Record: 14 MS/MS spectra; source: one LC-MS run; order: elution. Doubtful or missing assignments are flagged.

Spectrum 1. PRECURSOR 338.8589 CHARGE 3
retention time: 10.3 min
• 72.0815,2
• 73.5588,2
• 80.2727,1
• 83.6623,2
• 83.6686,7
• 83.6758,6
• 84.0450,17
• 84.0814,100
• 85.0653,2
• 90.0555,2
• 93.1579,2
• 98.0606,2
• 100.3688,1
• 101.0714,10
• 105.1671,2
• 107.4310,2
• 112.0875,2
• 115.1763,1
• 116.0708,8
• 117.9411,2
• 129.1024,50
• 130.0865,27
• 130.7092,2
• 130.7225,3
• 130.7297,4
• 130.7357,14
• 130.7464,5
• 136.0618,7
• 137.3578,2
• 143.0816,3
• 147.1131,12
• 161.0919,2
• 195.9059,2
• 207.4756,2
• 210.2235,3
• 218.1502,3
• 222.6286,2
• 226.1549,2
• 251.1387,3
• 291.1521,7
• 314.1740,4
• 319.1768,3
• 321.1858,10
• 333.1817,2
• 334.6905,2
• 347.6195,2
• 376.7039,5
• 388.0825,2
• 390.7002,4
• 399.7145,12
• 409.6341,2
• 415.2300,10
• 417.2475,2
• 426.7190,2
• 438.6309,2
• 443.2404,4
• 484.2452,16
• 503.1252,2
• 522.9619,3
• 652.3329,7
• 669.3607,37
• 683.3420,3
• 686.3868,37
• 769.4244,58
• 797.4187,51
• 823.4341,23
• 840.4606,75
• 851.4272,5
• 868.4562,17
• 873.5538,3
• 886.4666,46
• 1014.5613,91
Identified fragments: none
Likeliest peptide: not identified
Precursor neutral mass: 1013.555 Da

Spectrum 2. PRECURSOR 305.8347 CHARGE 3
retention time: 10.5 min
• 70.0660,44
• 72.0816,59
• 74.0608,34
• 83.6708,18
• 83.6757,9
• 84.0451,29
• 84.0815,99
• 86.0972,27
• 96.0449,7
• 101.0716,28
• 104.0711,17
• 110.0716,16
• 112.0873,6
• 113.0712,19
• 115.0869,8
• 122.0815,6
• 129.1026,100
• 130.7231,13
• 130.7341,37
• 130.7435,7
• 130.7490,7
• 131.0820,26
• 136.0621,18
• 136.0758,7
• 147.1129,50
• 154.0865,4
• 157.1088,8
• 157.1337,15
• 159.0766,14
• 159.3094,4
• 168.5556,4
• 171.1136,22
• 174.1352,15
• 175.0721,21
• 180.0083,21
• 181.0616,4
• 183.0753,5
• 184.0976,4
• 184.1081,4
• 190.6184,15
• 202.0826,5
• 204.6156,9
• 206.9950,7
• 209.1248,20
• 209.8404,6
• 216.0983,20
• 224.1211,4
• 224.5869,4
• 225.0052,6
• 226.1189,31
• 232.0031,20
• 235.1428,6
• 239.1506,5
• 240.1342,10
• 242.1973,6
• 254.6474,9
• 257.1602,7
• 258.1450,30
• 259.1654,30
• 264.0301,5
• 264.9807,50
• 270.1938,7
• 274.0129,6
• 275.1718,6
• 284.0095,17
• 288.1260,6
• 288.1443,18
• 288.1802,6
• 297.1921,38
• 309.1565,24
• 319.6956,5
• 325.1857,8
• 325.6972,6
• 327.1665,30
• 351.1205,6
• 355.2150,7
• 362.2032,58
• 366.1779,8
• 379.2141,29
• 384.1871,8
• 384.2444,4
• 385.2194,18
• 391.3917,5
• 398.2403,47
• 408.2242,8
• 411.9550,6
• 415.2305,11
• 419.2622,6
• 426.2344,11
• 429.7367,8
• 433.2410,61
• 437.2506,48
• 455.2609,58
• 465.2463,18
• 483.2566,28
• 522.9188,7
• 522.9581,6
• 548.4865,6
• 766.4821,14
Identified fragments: 147.1129: y1+ +K; 74.0608: y1++; 131.0820: y2++ +N; 362.2032: y3+ +T; 433.2410: y4+ +A; 171.1136: b2+ +LG; 258.1450: b3+ +S; 483.2566: b6+ +GPA; 129.1026: y1-H2O+; 415.2305: y4-H2O+; 240.1342: b3-H2O+; 465.2463: b6-H2O+; 455.2609: a6+; 202.0826: GSG internal; 226.1189: GPA internal; 70.0660: Imm-P; 84.0815: Imm-K-NH3; 86.0972: Imm-L/I
Likeliest peptide: LGSGPAATNK (fairly confident)
Calculated monoisotopic mass: 914.4821 Da
Cleavages seen: 6 of 9
Precursor neutral mass: 914.482 Da
Order taken from the database: L1-G2, G4-A6

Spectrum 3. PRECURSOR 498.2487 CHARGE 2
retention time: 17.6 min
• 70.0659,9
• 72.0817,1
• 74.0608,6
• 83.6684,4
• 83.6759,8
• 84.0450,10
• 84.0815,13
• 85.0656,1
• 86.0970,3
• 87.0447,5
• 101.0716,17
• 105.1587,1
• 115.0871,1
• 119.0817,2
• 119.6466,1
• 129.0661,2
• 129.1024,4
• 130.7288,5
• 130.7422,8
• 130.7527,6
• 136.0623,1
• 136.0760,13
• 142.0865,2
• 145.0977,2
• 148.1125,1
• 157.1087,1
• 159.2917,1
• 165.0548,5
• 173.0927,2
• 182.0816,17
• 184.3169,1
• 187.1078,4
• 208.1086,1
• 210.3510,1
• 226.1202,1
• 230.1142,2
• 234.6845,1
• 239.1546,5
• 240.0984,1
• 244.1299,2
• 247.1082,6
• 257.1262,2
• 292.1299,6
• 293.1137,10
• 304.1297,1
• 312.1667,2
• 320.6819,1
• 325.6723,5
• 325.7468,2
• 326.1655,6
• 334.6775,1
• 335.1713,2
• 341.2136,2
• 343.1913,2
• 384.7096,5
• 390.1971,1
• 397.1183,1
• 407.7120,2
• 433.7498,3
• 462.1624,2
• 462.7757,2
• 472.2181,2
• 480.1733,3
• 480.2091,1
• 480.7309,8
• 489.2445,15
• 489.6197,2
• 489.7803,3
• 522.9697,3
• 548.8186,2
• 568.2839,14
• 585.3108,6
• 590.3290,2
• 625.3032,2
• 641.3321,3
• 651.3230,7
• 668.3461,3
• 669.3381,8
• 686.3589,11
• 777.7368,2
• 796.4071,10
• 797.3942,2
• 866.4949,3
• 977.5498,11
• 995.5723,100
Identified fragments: 182.0816: y1+ +Y; 257.1262: b2+ +QQ; 585.3108: b5+ +RTA; 686.3589: b6+ +T; 407.7120: b7++ +Q; 292.1299: y2-H2O+; 293.1137: y2-NH3+; 240.0984: b2-NH3+; 568.2839: b5-NH3+; 668.3461: b6-H2O+; 669.3381: b6-NH3+; 334.6775: b6-H2O++; 335.1713: b6-NH3++; 796.4071: b7-H2O+; 797.3942: b7-NH3+; 101.0716: a1+; 489.2445: prec-H2O++; 74.0608: Imm-T; 84.0450: Imm-Q-NH3; 136.0760: Imm-Y
Likeliest peptide: QQRTATQY (leaning)
Precursor neutral mass: 994.483 Da

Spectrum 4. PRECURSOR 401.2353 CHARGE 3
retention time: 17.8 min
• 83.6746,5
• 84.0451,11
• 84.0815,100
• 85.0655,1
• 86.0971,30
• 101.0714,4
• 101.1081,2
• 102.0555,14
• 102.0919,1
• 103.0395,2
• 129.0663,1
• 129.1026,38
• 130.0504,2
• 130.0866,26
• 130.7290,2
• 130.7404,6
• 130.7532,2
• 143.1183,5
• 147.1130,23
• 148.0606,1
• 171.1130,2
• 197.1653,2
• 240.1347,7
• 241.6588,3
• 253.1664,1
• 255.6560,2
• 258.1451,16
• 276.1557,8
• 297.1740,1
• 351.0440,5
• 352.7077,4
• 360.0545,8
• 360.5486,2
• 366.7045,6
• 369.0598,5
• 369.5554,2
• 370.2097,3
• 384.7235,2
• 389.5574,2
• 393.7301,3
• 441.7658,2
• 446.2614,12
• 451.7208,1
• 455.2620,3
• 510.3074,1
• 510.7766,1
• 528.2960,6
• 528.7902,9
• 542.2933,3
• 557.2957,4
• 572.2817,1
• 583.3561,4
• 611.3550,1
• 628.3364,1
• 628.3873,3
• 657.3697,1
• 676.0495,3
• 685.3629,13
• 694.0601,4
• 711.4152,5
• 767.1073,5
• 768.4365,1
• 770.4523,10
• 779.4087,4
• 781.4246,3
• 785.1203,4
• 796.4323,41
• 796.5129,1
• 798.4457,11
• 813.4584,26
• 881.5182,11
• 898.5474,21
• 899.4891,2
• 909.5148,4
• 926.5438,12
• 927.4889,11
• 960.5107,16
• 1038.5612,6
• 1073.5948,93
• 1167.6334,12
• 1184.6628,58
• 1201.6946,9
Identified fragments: 147.1130: y1+ +K; 276.1557: y2+ +E; 446.2614: y4+ +GI; 960.5107: y8+; 1073.5948: y9+ +L; 813.4584: b7+; 926.5438: b8+ +I; 528.2960: b9++ +E; 129.1026: y1-H2O+; 130.0866: y1-NH3+; 258.1451: y2-H2O+; 557.2957: y5-NH3+; 528.7902: y9-NH3++; 510.3074: b4-NH3+; 255.6560: b4-NH3++; 611.3550: b5-NH3+; 370.2097: b6-NH3++; 796.4323: b7-NH3+; 909.5148: b8-NH3+; 455.2620: b8-NH3++; 1038.5612: b9-NH3+; 101.1081: a1+; 898.5474: a8+; 1201.6946: prec+; 143.1183: GI-CO internal; 171.1130: GI internal; 84.0451: Imm-E-H2O; 84.0815: Imm-K-NH3; 86.0971: Imm-L/I; 101.0714: Imm-Q; 102.0555: Imm-E
Likeliest peptide: KLRETQGIEK (confident)
Calculated monoisotopic mass: 1200.6826 Da
Cleavages seen: 6 of 9
Precursor neutral mass: 1200.684 Da
Order taken from the database: R3-Q6

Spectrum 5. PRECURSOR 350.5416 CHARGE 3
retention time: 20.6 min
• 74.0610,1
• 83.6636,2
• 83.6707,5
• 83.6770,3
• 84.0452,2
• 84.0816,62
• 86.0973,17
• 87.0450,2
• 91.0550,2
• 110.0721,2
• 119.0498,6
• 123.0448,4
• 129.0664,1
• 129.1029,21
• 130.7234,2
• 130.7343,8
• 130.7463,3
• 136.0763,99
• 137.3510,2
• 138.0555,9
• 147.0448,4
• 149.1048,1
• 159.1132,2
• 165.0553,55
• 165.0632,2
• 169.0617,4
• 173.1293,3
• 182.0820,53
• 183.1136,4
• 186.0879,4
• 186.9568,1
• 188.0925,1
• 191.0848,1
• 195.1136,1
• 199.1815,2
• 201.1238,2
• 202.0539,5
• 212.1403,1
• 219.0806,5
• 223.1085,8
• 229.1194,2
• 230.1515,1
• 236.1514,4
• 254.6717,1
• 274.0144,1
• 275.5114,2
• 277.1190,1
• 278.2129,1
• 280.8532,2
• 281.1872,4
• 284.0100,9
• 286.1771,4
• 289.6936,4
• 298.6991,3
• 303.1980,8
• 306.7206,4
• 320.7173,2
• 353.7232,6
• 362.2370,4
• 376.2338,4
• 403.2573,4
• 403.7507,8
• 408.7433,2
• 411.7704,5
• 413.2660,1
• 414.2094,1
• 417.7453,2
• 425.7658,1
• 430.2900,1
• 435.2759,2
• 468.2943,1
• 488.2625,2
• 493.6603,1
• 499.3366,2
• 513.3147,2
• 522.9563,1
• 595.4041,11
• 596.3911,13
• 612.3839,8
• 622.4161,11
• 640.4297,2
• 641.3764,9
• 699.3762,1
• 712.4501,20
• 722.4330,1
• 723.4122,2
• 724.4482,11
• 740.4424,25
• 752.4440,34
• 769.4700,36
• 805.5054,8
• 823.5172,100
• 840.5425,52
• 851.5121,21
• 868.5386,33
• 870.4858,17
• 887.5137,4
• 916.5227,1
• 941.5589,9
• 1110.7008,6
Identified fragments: 182.0820: y1+ +Y; 413.2660: b3+ +KQR; 640.4297: b5+ +KV; 320.7173: b5++; 769.4700: b6+ +E; 868.5386: b7+ +V; 622.4161: b5-H2O+; 752.4440: b6-NH3+; 376.2338: b6-H2O++; 851.5121: b7-NH3+; 425.7658: b7-H2O++; 840.5425: a7+; 513.3147: RKVE internal; 84.0452: Imm-E-H2O; 84.0816: Imm-K-NH3; 136.0763: Imm-Y
Likeliest peptide: KQRKVEVY (leaning)
Precursor neutral mass: 1048.603 Da

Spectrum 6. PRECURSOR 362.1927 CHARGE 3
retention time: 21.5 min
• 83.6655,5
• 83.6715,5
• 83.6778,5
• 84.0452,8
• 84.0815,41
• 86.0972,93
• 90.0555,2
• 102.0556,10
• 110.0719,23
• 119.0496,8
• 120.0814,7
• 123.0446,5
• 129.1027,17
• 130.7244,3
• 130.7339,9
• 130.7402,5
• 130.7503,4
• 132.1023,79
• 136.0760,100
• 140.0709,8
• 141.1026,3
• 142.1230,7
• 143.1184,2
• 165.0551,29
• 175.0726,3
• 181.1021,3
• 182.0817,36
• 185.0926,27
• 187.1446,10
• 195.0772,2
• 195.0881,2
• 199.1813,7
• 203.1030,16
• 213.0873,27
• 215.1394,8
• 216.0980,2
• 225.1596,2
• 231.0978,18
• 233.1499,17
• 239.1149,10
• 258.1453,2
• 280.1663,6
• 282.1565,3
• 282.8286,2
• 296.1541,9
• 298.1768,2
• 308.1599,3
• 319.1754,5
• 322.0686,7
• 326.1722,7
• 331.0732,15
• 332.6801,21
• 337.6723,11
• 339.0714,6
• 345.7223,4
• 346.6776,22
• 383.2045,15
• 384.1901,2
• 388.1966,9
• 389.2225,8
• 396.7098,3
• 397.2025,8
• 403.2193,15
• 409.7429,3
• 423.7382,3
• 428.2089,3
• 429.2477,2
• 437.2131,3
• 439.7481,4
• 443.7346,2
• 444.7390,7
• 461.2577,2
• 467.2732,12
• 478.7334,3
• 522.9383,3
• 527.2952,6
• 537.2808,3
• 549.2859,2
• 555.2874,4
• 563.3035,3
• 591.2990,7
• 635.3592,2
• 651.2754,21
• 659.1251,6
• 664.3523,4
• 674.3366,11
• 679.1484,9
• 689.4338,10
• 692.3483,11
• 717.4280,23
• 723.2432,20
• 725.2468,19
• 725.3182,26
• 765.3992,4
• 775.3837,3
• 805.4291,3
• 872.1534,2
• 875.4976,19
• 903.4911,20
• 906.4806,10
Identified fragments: none
Likeliest peptide: no confident match
Precursor neutral mass: 1083.556 Da

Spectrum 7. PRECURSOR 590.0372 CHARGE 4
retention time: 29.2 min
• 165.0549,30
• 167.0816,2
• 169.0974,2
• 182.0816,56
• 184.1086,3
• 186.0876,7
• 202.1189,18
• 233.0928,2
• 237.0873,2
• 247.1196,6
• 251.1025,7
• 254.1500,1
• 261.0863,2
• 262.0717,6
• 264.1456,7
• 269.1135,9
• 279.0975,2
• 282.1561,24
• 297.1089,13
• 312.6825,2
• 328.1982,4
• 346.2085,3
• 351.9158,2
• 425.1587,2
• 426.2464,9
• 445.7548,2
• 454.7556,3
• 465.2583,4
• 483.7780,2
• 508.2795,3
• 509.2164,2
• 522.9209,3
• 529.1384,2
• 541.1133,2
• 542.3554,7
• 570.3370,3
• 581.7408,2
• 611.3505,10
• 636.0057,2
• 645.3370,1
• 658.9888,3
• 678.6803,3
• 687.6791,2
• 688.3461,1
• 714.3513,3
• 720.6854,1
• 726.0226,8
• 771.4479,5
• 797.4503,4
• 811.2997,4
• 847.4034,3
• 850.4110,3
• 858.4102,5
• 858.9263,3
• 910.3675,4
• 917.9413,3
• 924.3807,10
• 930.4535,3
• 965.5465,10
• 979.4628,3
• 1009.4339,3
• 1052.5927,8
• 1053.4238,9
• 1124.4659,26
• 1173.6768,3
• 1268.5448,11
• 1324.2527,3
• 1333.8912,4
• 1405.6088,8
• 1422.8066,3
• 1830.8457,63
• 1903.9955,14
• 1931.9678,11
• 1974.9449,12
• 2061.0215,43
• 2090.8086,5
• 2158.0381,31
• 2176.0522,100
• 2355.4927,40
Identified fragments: none
Likeliest peptide: unknown
Precursor neutral mass: 2356.120 Da

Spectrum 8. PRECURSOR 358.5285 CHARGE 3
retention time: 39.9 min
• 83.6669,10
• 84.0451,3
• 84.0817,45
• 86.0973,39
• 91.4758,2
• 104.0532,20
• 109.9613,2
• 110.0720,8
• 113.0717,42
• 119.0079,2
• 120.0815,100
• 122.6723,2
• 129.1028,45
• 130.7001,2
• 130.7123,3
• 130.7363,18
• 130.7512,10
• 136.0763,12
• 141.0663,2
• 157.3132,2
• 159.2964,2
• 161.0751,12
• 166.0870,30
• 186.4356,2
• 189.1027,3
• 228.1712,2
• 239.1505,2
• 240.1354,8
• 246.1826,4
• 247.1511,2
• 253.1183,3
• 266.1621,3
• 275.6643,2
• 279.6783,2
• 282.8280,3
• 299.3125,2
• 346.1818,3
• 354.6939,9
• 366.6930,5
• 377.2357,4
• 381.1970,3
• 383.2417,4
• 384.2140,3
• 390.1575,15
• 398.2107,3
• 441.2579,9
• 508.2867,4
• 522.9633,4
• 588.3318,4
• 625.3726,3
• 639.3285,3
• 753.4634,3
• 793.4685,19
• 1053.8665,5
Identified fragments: none
Likeliest peptide: unknown
Precursor neutral mass: 1072.564 Da

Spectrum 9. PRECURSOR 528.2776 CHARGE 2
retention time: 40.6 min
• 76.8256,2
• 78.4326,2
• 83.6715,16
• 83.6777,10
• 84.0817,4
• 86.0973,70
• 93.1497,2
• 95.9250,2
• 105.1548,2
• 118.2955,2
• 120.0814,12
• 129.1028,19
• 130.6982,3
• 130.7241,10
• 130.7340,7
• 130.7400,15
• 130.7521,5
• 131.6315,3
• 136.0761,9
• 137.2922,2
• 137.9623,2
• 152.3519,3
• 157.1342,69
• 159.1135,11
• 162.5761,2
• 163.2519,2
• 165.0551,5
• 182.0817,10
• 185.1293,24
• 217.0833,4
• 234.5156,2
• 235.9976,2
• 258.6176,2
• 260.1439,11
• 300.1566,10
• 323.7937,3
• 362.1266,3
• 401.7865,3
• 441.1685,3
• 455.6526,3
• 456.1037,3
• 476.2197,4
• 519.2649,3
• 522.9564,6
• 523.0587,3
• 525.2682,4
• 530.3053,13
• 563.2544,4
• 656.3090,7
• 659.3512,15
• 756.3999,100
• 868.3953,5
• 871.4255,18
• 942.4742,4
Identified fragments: 530.3053: y4+; 659.3512: y5+ +E; 756.3999: y6+ +P; 871.4255: y7+ +D; 942.4742: y8+ +A; 185.1293: b2+ +LA; 300.1566: b3+ +D; 157.1342: a2+; 86.0973: Imm-L/I
Likeliest peptide: LADPENRQL (fairly confident)
Calculated monoisotopic mass: 1054.5407 Da
Cleavages seen: 5 of 8
Precursor neutral mass: 1054.541 Da
Order taken from the database: N6-L9

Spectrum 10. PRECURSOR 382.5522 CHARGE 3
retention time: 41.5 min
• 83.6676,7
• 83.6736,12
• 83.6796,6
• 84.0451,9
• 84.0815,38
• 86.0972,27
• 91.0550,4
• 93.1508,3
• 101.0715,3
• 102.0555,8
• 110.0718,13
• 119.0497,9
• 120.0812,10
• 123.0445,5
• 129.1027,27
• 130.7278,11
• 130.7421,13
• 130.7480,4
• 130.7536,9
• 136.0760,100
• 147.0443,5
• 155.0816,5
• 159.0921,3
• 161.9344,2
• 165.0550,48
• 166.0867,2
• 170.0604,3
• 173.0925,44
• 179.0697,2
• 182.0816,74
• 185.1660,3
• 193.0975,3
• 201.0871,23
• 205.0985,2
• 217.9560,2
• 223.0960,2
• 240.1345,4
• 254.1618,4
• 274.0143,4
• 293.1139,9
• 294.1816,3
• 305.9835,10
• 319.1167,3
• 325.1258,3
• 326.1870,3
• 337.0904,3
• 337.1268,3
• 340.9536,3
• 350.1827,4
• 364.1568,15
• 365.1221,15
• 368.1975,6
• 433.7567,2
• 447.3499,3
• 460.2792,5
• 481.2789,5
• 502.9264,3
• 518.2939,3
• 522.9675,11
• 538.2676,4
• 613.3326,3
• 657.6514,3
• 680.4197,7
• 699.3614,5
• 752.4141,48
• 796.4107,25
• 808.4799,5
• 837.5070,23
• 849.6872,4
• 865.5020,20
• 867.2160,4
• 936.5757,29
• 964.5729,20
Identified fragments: 182.0816: y1+ +Y; 752.4141: b6+; 865.5020: b7+ +L; 964.5729: b8+ +V; 240.1345: b2-NH3+; 368.1975: b3-NH3+; 837.5070: a7+; 936.5757: a8+; 84.0451: Imm-Q-NH3; 84.0815: Imm-K-NH3; 86.0972: Imm-L/I; 101.0715: Imm-Q; 136.0760: Imm-Y
Likeliest peptide: KQQNPRLVY (tentative)
Precursor neutral mass: 1144.635 Da

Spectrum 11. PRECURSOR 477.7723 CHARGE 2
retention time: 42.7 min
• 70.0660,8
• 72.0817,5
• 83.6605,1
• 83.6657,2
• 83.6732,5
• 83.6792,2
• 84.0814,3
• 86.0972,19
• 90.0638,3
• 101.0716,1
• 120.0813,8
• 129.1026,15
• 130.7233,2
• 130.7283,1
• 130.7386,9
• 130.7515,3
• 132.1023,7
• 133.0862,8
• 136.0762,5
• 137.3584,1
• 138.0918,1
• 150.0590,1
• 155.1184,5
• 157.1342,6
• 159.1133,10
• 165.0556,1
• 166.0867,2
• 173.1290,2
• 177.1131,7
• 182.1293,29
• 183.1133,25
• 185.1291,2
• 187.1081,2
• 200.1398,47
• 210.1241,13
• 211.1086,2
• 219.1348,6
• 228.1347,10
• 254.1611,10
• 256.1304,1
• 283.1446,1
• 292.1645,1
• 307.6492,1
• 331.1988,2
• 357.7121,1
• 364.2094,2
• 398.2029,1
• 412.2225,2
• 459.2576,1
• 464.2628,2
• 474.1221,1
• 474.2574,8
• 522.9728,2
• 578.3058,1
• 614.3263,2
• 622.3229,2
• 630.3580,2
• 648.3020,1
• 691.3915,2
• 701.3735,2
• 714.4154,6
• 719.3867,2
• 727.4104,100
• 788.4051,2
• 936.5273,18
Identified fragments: 132.1023: y1+ +L; 219.1348: y2+ +S; 474.2574: y5+ +PGT; 630.3580: y6+ +R; 727.4104: y7+ +P; 364.2094: y7++; 228.1347: b2+ +QV; 412.2225: b8++; 210.1241: b2-H2O+; 211.1086: b2-NH3+; 464.2628: b4-NH3+; 719.3867: b7-NH3+; 101.0716: a1+; 200.1398: a2+; 254.1611: PR internal; 256.1304: PGT internal; 70.0660: Imm-P; 72.0817: Imm-V; 86.0972: Imm-L/I
Likeliest peptide: QVPRPGTSL (fairly confident)
Calculated monoisotopic mass: 953.5294 Da
Cleavages seen: 5 of 8
Precursor neutral mass: 953.530 Da
Order taken from the database: Q1-V2, P5-T7

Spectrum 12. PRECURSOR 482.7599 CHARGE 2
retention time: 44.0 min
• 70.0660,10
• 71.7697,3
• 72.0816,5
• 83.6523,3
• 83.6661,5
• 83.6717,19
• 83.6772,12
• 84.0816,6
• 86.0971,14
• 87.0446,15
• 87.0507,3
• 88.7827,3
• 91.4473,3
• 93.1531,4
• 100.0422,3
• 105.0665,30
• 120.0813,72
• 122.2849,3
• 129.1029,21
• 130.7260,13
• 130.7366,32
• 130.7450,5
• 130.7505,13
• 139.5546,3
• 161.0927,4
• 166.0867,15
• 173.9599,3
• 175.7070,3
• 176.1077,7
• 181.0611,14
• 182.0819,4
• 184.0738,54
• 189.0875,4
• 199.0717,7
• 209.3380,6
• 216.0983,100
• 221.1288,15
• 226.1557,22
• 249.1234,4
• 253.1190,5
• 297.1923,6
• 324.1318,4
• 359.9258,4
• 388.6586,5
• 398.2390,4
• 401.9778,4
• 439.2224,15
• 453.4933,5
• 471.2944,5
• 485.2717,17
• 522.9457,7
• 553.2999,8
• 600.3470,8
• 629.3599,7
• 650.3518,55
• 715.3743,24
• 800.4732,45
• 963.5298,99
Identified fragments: 166.0867: y1+ +F; 253.1190: y2+ +S; 553.2999: y5+ +KAT; 650.3518: y6+ +P; 216.0983: b2+ +SQ; 199.0717: b2-NH3+; 297.1923: PKA internal; 398.2390: PKAT internal; 485.2717: PKATS internal; 70.0660: Imm-P; 72.0816: Imm-V; 84.0816: Imm-K-NH3; 120.0813: Imm-F
Likeliest peptide: SQVPKATSF (leaning)
Precursor neutral mass: 963.505 Da

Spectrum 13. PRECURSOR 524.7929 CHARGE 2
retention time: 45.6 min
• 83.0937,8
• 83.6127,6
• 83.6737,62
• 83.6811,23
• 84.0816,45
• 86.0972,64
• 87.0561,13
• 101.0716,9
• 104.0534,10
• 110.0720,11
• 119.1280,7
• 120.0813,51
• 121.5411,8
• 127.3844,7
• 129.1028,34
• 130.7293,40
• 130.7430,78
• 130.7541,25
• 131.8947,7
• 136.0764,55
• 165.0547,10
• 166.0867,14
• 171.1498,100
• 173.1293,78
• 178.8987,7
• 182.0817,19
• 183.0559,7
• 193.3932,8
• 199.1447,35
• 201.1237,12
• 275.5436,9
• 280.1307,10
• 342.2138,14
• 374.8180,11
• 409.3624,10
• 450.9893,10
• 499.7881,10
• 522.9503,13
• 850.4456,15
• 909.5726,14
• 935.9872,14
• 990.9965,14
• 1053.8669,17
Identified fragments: 166.0867: y1+ +F; 280.1307: y2+ +N; 850.4456: y7+; 199.1447: b2+ +VV; 171.1498: a2+; 342.2138: VNK internal; 84.0816: Imm-K-NH3; 87.0561: Imm-N; 101.0716: Imm-Q; 120.0813: Imm-F
Likeliest peptide: VVNKVTQNF (doubtful)
Precursor neutral mass: 1047.571 Da

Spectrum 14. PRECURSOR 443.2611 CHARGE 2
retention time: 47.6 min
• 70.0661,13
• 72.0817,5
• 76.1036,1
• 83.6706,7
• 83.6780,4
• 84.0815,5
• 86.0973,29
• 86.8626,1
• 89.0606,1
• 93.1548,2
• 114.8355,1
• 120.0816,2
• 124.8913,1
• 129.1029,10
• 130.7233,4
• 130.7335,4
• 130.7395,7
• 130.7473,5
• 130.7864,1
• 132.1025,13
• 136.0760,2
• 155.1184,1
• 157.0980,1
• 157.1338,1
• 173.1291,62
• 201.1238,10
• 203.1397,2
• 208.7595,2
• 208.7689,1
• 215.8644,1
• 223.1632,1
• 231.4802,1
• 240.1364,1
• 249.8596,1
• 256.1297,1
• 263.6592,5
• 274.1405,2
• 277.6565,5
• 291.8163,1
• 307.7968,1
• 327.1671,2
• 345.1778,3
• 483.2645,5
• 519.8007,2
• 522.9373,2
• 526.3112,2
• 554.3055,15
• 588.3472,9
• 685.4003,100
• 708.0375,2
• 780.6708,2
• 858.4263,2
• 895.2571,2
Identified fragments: none
Likeliest peptide: no peptide assigned
Precursor neutral mass: 884.508 Da

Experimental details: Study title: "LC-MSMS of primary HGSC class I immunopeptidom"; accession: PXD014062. Source species: Homo sapiens. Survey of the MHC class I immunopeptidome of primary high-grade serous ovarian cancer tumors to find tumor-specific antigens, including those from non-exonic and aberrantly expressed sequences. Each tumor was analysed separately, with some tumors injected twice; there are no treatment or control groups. Sample details: material: ovarian tumor tissue; clinical group: high-grade serous ovarian carcinoma; extract: MHC class I immunoprecipitated peptides (W6/32). Note that the peptides were measured with no protease digestion. Acquisition instrument: Q Exactive HF.